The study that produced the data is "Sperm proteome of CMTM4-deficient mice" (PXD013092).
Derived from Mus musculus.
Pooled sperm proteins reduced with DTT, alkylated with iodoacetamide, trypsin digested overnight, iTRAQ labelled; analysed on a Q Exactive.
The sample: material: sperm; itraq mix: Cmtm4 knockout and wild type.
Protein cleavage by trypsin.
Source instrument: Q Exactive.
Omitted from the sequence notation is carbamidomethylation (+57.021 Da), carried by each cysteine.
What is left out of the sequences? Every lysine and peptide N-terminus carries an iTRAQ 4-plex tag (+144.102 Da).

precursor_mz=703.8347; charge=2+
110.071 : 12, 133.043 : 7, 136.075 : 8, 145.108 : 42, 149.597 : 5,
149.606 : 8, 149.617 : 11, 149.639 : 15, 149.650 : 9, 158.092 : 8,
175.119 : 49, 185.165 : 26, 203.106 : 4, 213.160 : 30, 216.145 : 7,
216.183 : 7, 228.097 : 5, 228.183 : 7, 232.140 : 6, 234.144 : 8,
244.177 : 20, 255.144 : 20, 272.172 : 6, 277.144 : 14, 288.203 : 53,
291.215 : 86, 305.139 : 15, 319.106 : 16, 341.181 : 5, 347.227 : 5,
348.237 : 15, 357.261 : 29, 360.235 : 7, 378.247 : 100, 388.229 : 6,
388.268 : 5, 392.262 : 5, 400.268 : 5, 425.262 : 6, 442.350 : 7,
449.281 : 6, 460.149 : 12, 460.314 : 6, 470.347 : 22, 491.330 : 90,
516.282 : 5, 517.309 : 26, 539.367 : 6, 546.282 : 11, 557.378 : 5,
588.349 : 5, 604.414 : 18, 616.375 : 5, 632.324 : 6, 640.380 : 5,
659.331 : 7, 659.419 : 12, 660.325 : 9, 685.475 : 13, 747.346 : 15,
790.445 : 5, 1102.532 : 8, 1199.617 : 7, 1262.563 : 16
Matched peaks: 175.119 y1, 288.203 y2, 747.346 y6, 1102.532 y9, 305.139 b1, 546.282 b3, 660.325 b4, 158.092 y1-NH3, 277.144 a1, 133.043 imm(C(cam)), 145.108 cleaved tag
Possible sequences:
1. CLQNPCSDIR	very high, 98%
Modified residues: only the fixed ones | Elemental formula: C53[13C]3H95N18[15N]O19S2 | Theoretical neutral mass: 1405.6564 Da | Error: -1.1 ppm | Explained intensity: 23% | Neutral mass: 1405.655 Da | Order not shown by the fragments: L2-Q3, P5-D8